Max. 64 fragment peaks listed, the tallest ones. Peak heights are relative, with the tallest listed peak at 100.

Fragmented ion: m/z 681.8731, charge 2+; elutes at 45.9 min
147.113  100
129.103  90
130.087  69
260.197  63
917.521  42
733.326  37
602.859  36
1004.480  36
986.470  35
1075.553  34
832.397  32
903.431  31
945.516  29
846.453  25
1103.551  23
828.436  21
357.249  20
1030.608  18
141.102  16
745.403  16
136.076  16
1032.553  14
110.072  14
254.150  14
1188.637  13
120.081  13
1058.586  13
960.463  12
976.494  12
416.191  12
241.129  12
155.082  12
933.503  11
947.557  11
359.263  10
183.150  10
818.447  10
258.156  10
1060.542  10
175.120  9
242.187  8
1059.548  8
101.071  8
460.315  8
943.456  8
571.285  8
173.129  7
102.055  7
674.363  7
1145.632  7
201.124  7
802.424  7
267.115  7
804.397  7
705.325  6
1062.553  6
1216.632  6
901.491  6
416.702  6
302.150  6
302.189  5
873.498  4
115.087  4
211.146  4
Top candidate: (+43.01)-DTRPGYVATVLK - medium, 65%
Peak assignments:
y1-H2O: 129.103
y1-NH3: 130.087
Y immonium: 136.076
y1: 147.113
internal PG: 155.082
internal TV-CO: 173.129
internal TV: 201.124
y2-H2O: 242.187
internal TR: 258.156
y2: 260.197
y3: 359.263
b3: 416.191
b7 2+: 416.702
y4: 460.315
y11 2+: 602.859
b6: 733.326
a7: 804.397
b7: 832.397
b8: 903.431
y9: 947.557
b9-H2O: 986.470
b9: 1004.480
a10: 1075.553
b10: 1103.551
a11: 1188.637
b11: 1216.632

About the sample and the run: Derived from Arabidopsis thaliana. Conditions of this sample: strain: Col-0; genotype: wild type; extract: heat-stable protein fraction. Proteolysis: trypsin. Fragment spectra were generated by HCD and measured on Q Exactive HF.